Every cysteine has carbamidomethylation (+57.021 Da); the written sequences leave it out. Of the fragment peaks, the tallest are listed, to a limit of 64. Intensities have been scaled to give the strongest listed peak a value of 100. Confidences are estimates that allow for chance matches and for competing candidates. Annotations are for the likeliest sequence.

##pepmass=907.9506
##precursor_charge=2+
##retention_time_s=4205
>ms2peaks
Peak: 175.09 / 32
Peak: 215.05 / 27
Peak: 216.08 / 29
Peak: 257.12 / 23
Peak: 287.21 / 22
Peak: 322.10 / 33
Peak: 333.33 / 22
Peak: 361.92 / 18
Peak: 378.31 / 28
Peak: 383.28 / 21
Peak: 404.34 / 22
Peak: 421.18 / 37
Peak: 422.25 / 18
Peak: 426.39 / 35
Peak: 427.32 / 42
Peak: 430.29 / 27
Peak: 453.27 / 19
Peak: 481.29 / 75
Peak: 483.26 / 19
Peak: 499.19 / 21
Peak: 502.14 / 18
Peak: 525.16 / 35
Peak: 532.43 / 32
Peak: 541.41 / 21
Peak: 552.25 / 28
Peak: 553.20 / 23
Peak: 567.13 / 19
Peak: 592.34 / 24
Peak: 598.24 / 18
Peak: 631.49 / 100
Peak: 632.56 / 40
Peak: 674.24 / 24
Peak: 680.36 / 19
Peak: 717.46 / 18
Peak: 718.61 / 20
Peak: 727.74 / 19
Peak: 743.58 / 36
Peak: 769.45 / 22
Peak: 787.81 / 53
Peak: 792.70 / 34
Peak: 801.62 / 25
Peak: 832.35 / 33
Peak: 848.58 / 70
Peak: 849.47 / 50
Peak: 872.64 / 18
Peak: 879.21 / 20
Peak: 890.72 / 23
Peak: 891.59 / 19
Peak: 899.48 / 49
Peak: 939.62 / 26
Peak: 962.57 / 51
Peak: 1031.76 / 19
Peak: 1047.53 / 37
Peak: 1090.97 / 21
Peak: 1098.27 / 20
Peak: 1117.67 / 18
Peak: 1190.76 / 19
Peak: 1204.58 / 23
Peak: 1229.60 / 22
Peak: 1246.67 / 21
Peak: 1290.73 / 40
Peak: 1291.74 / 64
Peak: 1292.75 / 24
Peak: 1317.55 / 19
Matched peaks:
* 175.09 = y1
* 322.10 = y2
* 421.18 = y3
* 631.49 = y5
* 848.58 = y7
* 481.29 = y8²⁺
* 1290.73 = y12
* 215.05 = b2
* 378.31 = b3
* 525.16 = b4
* 404.34 = y3-NH3
* 632.56 = y5 13C
Sequence: TLYM[Oxidation]SGGQLGCPIVFR
Estimated confidence: high, 99%
PTMs: oxidation on M4 | Elemental formula: C80H127N21O23S2 | Monoisotopic mass: 1813.8855 Da | Error: +0.6 ppm | Matched intensity: 28% | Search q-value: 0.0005

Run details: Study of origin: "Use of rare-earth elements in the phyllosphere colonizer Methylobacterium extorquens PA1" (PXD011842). Derived from Methylorubrum extorquens PA1. Sample details: strain: PA1; material: bacterial cells; setting: in planta (Arabidopsis thaliana phyllosphere). The protease used was trypsin. For these measurements the instrument was Orbitrap Fusion and fragmentation was done by HCD. Fragments were measured at unit resolution, so match them within 0.5 m/z.